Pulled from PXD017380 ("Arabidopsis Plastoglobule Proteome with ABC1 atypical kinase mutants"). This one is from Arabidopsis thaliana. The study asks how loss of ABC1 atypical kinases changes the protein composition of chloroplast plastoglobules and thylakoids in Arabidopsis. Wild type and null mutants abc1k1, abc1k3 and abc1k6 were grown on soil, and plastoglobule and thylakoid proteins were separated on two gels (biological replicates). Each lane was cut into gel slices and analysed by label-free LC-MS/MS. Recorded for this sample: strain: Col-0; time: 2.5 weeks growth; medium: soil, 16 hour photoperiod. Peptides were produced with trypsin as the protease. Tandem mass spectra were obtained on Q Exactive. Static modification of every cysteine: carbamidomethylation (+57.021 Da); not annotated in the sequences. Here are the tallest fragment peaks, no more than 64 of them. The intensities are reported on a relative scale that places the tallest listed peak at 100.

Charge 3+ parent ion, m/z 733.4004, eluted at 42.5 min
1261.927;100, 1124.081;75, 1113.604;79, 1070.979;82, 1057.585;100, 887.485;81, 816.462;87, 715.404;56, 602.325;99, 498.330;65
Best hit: AVVSADQGSVVQGLATLADQLR
Match probability: 0.60
Alternatives: anything else (0.40)
Observed mass: 2197.179 Da
Peak annotations: 1057.59 = y10, 602.33 = y5, 816.46 = y7, 887.49 = y8, 715.40 = y6